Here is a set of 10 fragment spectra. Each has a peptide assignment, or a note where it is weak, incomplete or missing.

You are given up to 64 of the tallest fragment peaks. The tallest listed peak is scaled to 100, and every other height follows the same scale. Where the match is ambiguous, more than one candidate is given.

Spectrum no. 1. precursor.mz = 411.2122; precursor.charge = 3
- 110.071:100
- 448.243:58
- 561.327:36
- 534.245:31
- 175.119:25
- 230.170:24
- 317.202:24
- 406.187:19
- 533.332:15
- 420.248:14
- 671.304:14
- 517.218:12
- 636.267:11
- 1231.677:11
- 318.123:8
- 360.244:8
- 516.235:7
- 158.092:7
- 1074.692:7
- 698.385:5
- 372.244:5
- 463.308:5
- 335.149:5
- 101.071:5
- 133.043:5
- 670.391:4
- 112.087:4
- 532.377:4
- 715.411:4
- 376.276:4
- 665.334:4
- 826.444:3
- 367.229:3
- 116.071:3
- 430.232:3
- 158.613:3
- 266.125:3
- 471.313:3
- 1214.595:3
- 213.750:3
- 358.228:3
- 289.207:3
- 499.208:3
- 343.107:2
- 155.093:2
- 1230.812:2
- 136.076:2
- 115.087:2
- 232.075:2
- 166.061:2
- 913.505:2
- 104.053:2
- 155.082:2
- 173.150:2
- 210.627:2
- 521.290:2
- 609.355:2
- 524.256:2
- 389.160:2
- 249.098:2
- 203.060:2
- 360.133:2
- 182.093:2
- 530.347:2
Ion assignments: 175.119: y1; 335.149: y2; 406.187: y3; 534.245: y4; 671.304: y5; 317.202: b1; 448.243: b2; 561.327: b3; 698.385: b4; 826.444: b5; 158.092: y1-NH3; 318.123: y2-NH3; 389.160: y3-NH3; 516.235: y4-H2O; 517.218: y4-NH3; 430.232: b2-H2O; 289.207: a1; 420.248: a2; 533.332: a3; 670.391: a4; 232.075: int. AC(+57.02); 266.125: int. HQ; 360.133: int. QAC(+57.02); 101.071: imm Q; 104.053: imm M; 110.071: imm H; 112.087: imm R-NH3; 133.043: imm C(cam); 230.170: intact tag
Proposed sequence: (+229.16)-SMLHQAC(+57.02)R
Match probability: 99%
Chemical formula: C47[13C]4H87N16[15N]O14S2
Cleavages seen: 7 of 7
Residues the ladder does not order: none

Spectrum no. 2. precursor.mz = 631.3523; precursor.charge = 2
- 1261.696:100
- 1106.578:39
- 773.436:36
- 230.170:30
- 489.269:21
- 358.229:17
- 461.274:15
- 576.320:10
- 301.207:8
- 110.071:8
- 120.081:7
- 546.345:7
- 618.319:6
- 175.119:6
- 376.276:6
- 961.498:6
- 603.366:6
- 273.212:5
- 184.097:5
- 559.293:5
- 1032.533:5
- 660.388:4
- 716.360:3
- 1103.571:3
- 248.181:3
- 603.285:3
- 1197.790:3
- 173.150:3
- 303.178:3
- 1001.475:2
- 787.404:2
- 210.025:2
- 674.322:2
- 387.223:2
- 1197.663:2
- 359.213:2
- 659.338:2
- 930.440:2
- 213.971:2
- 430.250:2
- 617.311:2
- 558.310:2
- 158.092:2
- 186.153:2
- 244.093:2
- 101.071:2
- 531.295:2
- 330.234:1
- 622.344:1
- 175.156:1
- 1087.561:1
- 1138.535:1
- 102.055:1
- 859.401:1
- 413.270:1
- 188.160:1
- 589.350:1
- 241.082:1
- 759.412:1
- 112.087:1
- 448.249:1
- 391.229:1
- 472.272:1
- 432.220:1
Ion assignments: 376.276: y1; 546.345: y3; 603.366: y4; 660.388: y5; 773.436: y6; 387.223: y6^2; 961.498: y8; 301.207: b1; 358.229: b2; 489.269: b3; 659.338: b5; 716.360: b6; 273.212: a1; 330.234: a2; 461.274: a3; 622.344: precursor-H2O^2; 1261.696: precursor; 230.170: intact tag
Proposed sequence: (+229.16)-AGMP(+15.99)GGP(+15.99)GK(+229.16)
Match probability: 75%

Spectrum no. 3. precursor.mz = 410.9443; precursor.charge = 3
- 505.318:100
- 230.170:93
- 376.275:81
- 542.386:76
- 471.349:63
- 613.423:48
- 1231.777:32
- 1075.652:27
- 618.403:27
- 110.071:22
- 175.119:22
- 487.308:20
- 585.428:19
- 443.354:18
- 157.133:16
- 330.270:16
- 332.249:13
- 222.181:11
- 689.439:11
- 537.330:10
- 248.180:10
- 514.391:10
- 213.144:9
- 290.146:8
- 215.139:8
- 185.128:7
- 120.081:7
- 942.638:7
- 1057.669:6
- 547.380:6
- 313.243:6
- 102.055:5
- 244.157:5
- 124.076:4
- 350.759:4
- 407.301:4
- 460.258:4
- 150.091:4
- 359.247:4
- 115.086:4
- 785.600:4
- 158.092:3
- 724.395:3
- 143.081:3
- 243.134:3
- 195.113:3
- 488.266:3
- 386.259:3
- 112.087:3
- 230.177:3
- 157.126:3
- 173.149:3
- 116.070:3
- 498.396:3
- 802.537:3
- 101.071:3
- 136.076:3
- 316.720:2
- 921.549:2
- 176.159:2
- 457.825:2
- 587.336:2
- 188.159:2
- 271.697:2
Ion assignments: 376.275: y1; 505.318: y2; 618.403: y3; 689.439: y4; 471.349: b2; 542.386: b3; 271.697: b3^2; 613.423: b4; 359.247: y1-NH3; 487.308: y2-H2O; 244.157: y2-H2O^2; 330.270: a1; 443.354: a2; 514.391: a3; 585.428: a4; 115.086: int. AA-CO; 143.081: int. AA; 157.133: int. LA-CO; 185.128: int. LA; 215.139: int. LE-CO; 243.134: int. LE; 102.055: imm E; 230.170: intact tag
Proposed sequence: K(+229.16)LAALEK(+229.16)
Match probability: 75%

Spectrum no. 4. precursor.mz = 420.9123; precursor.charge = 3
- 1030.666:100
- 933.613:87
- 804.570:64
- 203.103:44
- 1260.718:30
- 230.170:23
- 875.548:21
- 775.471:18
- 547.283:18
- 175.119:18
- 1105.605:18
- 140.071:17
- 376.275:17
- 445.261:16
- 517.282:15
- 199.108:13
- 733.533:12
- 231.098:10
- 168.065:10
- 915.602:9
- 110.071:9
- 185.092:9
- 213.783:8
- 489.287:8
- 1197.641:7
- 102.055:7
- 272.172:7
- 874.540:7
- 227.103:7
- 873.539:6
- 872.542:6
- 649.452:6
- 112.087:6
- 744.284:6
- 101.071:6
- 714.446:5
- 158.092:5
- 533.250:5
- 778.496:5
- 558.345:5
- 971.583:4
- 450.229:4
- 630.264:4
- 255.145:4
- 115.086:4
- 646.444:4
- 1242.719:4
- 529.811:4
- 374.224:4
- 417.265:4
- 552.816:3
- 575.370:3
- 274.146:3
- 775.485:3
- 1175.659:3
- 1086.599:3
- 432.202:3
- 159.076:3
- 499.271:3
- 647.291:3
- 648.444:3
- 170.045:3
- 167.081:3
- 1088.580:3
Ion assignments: 175.119: y1; 450.229: y4; 547.283: y5; 274.146: y5^2; 374.224: b2; 445.261: b3; 558.345: b4; 714.446: b5; 158.092: y1-NH3; 417.265: a3; 1260.718: precursor; 112.087: imm R-NH3; 230.170: intact tag
Proposed sequence: (+229.16)-GSALRPSTSR
Match probability: 90%
Chemical formula: C49[13C]4H94N17[15N]O17
Cleavages seen: 6 of 9
Residues the ladder does not order: G1-S2, S7-S9

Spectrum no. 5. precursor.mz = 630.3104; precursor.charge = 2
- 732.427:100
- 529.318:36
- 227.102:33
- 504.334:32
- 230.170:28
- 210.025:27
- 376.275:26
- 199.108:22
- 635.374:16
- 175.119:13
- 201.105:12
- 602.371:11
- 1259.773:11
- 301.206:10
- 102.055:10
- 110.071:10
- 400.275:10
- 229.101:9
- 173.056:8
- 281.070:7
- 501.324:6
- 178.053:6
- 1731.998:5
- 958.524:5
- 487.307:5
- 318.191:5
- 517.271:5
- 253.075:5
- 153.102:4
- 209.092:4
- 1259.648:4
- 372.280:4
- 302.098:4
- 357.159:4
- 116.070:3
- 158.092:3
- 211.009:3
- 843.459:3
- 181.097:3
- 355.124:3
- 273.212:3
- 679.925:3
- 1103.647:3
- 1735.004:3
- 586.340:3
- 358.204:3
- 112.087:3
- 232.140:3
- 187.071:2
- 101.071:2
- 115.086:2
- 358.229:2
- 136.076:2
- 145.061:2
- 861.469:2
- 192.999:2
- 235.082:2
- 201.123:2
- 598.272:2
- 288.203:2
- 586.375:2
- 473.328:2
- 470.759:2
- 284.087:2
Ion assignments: 376.275: y1; 504.334: y2; 635.374: y3; 732.427: y4; 861.469: y5; 958.524: y6; 173.056: b2; 302.098: b3; 487.307: y2-NH3; 358.204: y4-NH3^2; 843.459: y5-H2O; 470.759: y6-H2O^2; 284.087: b3-H2O; 145.061: a2; 357.159: int. PMQ; 101.071: imm Q; 102.055: imm E; 230.170: intact tag
Proposed sequence: DGEPEPMQK(+229.16)
Match probability: 99%
Chemical formula: C50[13C]4H87N12[15N]O19S
Cleavages seen: 7 of 8
Residues the ladder does not order: D1-G2

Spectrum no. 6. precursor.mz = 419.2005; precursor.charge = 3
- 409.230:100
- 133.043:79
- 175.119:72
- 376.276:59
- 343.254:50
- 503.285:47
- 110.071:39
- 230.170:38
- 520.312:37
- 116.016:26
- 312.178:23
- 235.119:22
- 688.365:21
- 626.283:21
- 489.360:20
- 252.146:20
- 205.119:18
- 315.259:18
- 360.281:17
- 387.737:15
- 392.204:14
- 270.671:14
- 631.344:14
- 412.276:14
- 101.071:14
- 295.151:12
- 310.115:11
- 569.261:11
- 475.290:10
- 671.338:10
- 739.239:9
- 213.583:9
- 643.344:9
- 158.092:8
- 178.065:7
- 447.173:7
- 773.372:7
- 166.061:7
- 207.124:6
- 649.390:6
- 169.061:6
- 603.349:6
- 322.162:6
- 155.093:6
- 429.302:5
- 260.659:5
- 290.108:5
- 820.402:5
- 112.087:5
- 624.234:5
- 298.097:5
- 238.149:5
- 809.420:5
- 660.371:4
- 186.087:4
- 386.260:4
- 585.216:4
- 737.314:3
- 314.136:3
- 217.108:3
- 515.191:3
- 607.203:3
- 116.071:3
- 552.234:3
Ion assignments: 376.276: y1; 489.360: y2; 649.390: y3; 809.420: y4; 310.115: b3; 447.173: b4; 607.203: b5; 110.071: imm H; 133.043: imm C(cam); 230.170: intact tag
Proposed sequence: DGHHC(+57.02)C(+57.02)LK(+229.16)
Match probability: 80%

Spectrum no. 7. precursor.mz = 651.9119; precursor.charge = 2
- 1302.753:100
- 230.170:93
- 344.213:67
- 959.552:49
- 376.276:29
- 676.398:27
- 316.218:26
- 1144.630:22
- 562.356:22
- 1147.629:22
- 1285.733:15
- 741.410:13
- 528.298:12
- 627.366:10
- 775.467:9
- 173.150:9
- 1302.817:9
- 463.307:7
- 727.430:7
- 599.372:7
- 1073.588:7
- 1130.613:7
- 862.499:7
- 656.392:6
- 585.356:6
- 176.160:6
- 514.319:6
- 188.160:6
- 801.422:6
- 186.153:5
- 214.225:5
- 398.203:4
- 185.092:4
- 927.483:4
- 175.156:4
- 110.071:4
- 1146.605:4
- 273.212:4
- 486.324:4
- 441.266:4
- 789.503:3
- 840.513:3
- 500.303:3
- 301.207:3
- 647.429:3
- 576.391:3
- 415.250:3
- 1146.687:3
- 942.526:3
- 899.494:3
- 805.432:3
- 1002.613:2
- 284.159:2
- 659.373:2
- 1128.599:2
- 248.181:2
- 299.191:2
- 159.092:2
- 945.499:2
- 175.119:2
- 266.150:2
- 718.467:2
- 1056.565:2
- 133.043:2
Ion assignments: 376.276: y1; 463.307: y2; 576.391: y3; 647.429: y4; 718.467: y5; 789.503: y6; 1002.613: y9; 301.207: b1; 415.250: b3; 514.319: b4; 585.356: b5; 656.392: b6; 727.430: b7; 840.513: b8; 273.212: a1; 486.324: a4; 1302.817: precursor; 230.170: intact tag
Proposed sequence: (+229.16)-AGGVAAAISK(+229.16)
Match probability: 90%
Chemical formula: C52[13C]8H105N13[15N]2O16
Cleavages seen: 8 of 9
Residues the ladder does not order: none

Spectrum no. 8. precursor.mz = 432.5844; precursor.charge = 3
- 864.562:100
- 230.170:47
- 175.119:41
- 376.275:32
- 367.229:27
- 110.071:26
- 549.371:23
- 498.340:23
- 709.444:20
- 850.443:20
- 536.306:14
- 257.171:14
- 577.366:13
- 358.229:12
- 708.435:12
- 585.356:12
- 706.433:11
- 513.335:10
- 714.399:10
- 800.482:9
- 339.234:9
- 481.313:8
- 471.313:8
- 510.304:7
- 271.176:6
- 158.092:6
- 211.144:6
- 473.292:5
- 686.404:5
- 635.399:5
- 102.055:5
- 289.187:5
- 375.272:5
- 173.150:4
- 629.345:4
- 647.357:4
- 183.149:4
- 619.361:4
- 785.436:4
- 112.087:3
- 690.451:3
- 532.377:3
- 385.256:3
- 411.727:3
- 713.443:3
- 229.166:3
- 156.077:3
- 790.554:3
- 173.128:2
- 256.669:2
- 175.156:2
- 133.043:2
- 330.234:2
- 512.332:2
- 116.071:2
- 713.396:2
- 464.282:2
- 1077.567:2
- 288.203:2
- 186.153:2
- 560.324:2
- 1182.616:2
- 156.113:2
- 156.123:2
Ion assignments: 376.275: y1; 536.306: y2; 473.292: b2; 560.324: b3; 647.357: b4; 629.345: b4-H2O; 619.361: a4; 133.043: imm C(cam); 230.170: intact tag
Proposed sequence: K(+229.16)DSSLC(+57.02)K(+229.16)
Match probability: 75%
Runners-up: (+229.16)-KDSSLC(+57.02)K(+229.16) 5%

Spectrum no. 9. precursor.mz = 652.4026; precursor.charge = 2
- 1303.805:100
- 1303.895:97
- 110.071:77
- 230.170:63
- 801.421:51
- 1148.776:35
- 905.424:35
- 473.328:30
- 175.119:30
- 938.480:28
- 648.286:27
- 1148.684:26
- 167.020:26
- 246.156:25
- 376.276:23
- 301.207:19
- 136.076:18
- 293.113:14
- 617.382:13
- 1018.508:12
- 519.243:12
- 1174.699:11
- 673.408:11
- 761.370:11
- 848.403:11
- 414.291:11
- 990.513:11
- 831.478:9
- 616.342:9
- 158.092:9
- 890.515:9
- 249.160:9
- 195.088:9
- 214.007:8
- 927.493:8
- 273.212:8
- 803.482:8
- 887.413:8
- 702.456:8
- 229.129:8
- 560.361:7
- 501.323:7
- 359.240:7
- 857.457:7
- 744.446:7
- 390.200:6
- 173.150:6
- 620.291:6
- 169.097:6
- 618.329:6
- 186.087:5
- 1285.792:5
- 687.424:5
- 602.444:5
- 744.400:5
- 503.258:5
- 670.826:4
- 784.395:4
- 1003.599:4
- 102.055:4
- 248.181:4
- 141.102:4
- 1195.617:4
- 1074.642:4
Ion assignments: 376.276: y1; 473.328: y2; 560.361: y3; 617.382: y4; 803.482: y6; 890.515: y7; 1003.599: y8; 301.207: b1; 414.291: b2; 501.323: b3; 687.424: b5; 744.446: b6; 831.478: b7; 273.212: a1; 1303.805: precursor; 230.170: intact tag
Proposed sequence: (+229.16)-ALSSVGSPK(+229.16)
Match probability: 99%
Chemical formula: C52[13C]8H104N12[15N]2O17
Cleavages seen: 7 of 8
Residues the ladder does not order: S4-V5

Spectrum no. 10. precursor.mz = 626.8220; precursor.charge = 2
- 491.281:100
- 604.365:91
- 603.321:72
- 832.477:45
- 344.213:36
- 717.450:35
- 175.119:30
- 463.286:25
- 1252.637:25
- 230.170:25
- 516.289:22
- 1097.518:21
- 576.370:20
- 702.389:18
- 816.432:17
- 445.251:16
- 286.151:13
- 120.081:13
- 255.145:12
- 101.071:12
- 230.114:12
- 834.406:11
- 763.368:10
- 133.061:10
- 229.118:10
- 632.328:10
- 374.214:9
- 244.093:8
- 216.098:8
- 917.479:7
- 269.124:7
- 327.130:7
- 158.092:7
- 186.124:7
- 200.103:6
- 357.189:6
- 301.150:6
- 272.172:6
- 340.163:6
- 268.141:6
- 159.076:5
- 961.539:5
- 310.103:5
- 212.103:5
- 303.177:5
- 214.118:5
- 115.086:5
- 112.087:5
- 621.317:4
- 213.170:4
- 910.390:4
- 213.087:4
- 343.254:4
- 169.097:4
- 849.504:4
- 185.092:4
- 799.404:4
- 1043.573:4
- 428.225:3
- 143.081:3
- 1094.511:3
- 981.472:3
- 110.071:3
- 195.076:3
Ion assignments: 175.119: y1; 272.172: y2; 621.317: y5; 910.390: y7; 343.254: b1; 632.328: b3; 763.368: b4; 834.406: b5; 981.472: b6; 158.092: y1-NH3; 255.145: y2-NH3; 1252.637: precursor; 112.087: imm R-NH3; 120.081: imm F; 230.170: intact tag
Proposed sequence: (+229.16)-LC(+57.02)EMAFPR
Match probability: 85%
Chemical formula: C52[13C]4H90N13[15N]O14S2
Cleavages seen: 6 of 7
Residues the ladder does not order: C2-E3

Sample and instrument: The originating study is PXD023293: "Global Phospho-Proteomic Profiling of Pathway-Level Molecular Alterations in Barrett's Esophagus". Sample from Homo sapiens. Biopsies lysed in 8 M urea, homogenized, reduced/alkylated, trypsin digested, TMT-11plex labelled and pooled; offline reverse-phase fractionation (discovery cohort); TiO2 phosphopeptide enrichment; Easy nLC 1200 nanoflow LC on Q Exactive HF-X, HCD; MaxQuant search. Protease: trypsin. The experiment used Q Exactive HF-X as its mass spectrometer. Fragments with a clear isotope pattern were recalculated as singly charged ions.